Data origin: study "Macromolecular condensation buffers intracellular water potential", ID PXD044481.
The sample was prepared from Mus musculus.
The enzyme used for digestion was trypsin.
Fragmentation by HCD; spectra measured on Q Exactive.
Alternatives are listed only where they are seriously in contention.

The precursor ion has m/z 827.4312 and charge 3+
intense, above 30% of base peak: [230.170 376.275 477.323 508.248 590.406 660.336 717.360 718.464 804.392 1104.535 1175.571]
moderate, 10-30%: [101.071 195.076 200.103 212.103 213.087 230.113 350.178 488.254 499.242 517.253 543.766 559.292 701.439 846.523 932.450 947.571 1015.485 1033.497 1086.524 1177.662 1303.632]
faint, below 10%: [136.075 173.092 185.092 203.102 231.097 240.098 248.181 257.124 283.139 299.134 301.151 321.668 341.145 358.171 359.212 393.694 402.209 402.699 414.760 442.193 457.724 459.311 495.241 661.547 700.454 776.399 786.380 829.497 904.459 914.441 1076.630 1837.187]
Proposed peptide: (tmt)-EEATGSQTAAQTETQQLTK(tmt)
Reliability: 0.99
Not ruled out: nothing close
Mods: a TMT 6/10/11-plex tag on the N-terminus and a TMT 6/10/11-plex tag on K19 | Chemical formula: C97[13C]8H176N26[15N]2O40 | Monoisotopic mass: 2479.2808 Da | Mass error: -3.6 ppm | Matched intensity: 77% | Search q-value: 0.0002 | Species: Mus musculus | Measured neutral mass: 2479.272 Da | Order not shown by the fragments: T12-E13
Interpreted peaks: 376.275 (y1), 477.323 (y2), 590.406 (y3), 718.464 (y4), 846.523 (y5), 947.571 (y6), 1177.662 (y8), 359.212 (b1), 488.254 (b2), 559.292 (b3), 660.336 (b4), 717.360 (b5), 804.392 (b6), 932.450 (b7), 1033.497 (b8), 1104.535 (b9), 1175.571 (b10), 1303.632 (b11), 459.311 (y2-H2O), 700.454 (y4-H2O), 701.439 (y4-NH3), 829.497 (y5-NH3), 414.760 (y5-H2O^2+), 786.380 (b6-H2O), 914.441 (b7-H2O), 1015.485 (b8-H2O), 1086.524 (b9-H2O), 776.399 (a6), 904.459 (a7), 173.092 (internal-AT), 200.103 (internal-AQ), 203.102 (internal-TE-CO), 212.103 (internal-QT-H2O), 213.087 (internal-TE-H2O), 230.113 (internal-QT), 231.097 (internal-TE), 257.124 (internal-QQ), 283.139 (internal-QTA-H2O), 301.151 (internal-QTA), 358.171 (internal-TQQ), 101.071 (imm Q), 230.170 (whole tag)